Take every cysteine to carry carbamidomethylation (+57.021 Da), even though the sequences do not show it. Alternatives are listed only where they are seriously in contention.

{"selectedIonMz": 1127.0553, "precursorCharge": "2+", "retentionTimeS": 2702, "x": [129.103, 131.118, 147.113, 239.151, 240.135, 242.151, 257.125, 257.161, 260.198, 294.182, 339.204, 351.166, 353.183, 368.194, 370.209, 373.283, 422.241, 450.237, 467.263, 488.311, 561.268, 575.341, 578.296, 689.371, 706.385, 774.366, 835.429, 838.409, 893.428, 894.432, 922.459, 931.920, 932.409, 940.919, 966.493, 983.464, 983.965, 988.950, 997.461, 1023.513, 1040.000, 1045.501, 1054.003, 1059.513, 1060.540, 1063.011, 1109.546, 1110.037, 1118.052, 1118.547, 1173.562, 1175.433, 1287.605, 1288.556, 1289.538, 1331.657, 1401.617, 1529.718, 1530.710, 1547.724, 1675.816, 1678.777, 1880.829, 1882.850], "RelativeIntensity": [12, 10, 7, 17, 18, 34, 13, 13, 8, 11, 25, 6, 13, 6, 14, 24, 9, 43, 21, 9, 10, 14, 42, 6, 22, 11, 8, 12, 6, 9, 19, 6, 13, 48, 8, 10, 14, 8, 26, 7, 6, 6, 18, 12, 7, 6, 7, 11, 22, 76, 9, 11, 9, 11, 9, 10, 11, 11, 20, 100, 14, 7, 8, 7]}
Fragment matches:
129.103: y1-H2O
147.113: y1
242.151: int. LQ
257.125: int. QQ
257.161: int. QK
260.198: y2
294.182: a3
339.204: int. PLQ
370.209: int. LQQ
373.283: y3
422.241: a4
450.237: b4
467.263: int. PLQQ
488.311: y4
561.268: b5-NH3
575.341: y5
578.296: b5
689.371: b6-NH3
706.385: b6
774.366: b13^2
835.429: y7
838.409: y14^2
893.428: y15-H2O^2
922.459: y8
931.920: b16-H2O^2
932.409: b16-NH3^2
940.919: b16^2
988.950: b17-NH3^2
997.461: b17^2
1054.003: b18^2
1059.513: y9
1118.052: precursor-H2O^2
1118.547: precursor-NH3^2
1173.562: y10
1287.605: y11
1331.657: b11
1529.718: b13-H2O
1530.710: b13-NH3
1547.724: b13
1675.816: y14
1678.777: b14
1880.829: b16
Interpretation: (-17.03)-QPLQQKPYNNHSEMSDLLK, confident
Monoisotopic mass: 2252.0896 Da; Precursor mass error: +2.9 ppm; Intensity explained: 79%; Cleavages seen: 14 of 18; From protein: m7GpppN-mRNA hydrolase (DCP2, Q8IU60); Protein positions: 294-312; Protein's organism: Homo sapiens; Observed mass: 2252.096 Da; Order taken from the database: Q1-Q4, P7-Y8

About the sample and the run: The sample analysed here came from Homo sapiens. Protease used: trypsin. Fragmentation used: HCD.